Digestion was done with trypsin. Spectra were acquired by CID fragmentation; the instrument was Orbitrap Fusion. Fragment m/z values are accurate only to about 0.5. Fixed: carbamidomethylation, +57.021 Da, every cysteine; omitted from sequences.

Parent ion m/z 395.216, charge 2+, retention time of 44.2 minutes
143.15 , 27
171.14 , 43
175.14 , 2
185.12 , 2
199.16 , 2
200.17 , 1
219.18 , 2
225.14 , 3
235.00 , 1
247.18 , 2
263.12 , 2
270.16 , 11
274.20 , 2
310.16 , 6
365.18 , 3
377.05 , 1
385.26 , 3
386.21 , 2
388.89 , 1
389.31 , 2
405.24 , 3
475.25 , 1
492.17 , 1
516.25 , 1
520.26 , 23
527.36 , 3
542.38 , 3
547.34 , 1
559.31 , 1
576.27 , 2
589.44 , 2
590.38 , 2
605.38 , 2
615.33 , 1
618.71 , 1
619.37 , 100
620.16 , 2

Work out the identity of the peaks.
{"a2": 143.15, "b2": 171.14, "y1": 175.14, "b3": 270.16, "y5++": 310.16, "b4": 385.26, "y3": 405.24, "y4": 520.26, "y5": 619.37}

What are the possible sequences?
AVVDMVR (prob. 0.99)

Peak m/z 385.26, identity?
m/z 385.26 is b4: the first 4 residues (AVVD), charge 1+.

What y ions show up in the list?
y1, y3, y4 and y5.